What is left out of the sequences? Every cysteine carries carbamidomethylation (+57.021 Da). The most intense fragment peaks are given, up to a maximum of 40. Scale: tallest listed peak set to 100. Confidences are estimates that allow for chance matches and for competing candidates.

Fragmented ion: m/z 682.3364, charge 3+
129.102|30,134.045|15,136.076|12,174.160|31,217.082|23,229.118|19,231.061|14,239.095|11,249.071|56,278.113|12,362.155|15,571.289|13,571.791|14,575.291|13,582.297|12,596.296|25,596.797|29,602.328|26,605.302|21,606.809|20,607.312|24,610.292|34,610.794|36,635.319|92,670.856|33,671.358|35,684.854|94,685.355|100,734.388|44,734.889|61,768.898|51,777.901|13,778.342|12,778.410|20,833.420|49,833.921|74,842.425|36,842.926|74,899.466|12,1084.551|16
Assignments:
y1: 134.045
y2: 249.071
y3: 362.155
b10: 1084.551
b11++: 571.289
b12++: 606.809
b13++: 635.319
b14++: 684.854
b15++: 734.388
b16++: 777.901
b17++: 842.425
y2-H2O: 231.061
b16-H2O++: 768.898
b17-H2O++: 833.420
SE internal: 217.082
ID internal: 229.118
b11++ isotope: 571.791
b12++ isotope: 607.312
b14++ isotope: 685.355
b15++ isotope: 734.889
b16++ isotope: 778.410
b17-H2O++ isotope: 833.921
Peptide call: FTVREGGHTVGAGVVSEIDD, secure
Modifications: none | Precursor error: +0.6 ppm | Intensity explained: 65% | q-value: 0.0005 | Order not fixed by the main ion series: F1-V10

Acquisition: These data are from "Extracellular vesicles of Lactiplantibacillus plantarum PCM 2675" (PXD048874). Conditions of this sample: organism: Lactiplantibacillus plantarum; strain: PCM 2675; material: extracellular vesicles; medium: MRS agar. Proteolytic enzyme: trypsin. Acquisition instrument: Q Exactive HF.